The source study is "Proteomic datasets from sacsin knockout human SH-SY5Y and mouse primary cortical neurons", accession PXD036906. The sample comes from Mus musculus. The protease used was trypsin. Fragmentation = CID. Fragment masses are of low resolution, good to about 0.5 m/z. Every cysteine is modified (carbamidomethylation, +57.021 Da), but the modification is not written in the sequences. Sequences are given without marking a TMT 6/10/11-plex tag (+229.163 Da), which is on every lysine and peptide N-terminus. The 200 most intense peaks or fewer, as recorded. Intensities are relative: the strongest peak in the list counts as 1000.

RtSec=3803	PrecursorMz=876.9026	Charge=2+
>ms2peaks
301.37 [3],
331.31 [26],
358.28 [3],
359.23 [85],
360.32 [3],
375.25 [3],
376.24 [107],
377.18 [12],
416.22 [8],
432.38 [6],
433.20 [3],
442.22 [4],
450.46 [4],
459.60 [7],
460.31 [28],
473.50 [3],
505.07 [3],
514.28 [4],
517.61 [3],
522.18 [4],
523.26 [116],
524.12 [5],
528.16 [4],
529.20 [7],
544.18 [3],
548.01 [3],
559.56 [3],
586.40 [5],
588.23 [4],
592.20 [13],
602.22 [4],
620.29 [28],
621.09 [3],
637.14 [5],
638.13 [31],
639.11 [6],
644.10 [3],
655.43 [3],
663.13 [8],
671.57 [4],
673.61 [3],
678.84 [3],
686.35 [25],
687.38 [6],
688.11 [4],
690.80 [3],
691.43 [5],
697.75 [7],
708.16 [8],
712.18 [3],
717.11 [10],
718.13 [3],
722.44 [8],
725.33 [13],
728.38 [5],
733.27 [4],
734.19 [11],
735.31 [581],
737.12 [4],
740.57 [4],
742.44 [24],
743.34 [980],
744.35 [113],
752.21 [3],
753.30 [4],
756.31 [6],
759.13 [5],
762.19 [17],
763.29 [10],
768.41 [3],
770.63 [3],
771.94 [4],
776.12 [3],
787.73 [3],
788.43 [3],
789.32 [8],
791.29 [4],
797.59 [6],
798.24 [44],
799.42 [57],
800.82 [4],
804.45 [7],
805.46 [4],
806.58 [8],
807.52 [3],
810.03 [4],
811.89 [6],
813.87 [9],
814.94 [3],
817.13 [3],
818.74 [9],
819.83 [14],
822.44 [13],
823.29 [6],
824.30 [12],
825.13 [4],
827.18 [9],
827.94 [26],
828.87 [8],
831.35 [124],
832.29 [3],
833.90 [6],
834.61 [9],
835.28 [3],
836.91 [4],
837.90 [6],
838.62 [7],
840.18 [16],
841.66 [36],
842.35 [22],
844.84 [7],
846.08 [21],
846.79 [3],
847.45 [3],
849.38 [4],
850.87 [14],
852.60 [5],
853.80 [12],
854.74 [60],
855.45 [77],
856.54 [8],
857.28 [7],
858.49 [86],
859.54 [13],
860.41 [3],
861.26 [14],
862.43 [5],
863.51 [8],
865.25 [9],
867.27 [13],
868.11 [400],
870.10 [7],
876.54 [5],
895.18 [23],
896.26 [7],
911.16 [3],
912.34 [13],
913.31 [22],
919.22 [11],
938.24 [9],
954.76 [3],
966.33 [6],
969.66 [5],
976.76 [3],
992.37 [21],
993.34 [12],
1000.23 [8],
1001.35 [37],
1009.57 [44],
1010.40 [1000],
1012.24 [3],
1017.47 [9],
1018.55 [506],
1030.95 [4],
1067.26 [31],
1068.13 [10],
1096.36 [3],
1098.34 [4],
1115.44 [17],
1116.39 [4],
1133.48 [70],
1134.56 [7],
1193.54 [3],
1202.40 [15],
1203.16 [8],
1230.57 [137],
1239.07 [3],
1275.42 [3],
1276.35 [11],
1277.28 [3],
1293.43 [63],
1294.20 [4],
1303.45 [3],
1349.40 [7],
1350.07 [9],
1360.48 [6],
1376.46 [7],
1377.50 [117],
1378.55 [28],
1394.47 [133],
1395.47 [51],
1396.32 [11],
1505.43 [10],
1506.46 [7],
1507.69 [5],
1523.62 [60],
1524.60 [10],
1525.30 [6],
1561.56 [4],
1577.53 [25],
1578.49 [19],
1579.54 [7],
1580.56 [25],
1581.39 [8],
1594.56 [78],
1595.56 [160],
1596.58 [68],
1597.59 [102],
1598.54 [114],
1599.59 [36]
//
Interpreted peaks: b6+ (1010.40), y4+ (743.34), b4+ (735.31), y6+ (1018.55), prec-H2O++ (868.11), b8+ (1230.57), y9+ (1394.47), b9+ (1377.50), y2+ (523.26), y4+ M+1 (744.35), y1+ (376.24), y5+ (858.49), b1+ (359.23), y7+ (1133.48), y8+ (1293.43), y9+ M+1 (1395.47), y6-NH3+ (1001.35), b7+ (1067.26), b3+ (620.29), b9+ M+1 (1378.55), b2+ (460.31), a1+ (331.31), y3+ (686.35), b5+ (895.18), b6-H2O+ (992.37), y5+ M+1 (859.54), y1+ M+1 (377.18), b6-H2O+ M+1 (993.34), b7+ M+1 (1068.13), b5+ M+1 (896.26), y7+ M+1 (1134.56), y3+ M+1 (687.38), y2+ M+1 (524.12), b1+ M+1 (360.32)
Peptide call: ETCDCDGYFK (secure, 99%)
Modified residues: only the fixed ones
Calculated monoisotopic mass: 1751.7901 Da
Precursor mass error: +0.3 ppm
Intensity explained: 69%
Protein: MAGUK p55 subfamily member 3 (Mpp3, O88910)
Position in protein: 323-332
Species: Mus musculus
Observed mass: 1751.791 Da
Order not shown by the fragments: none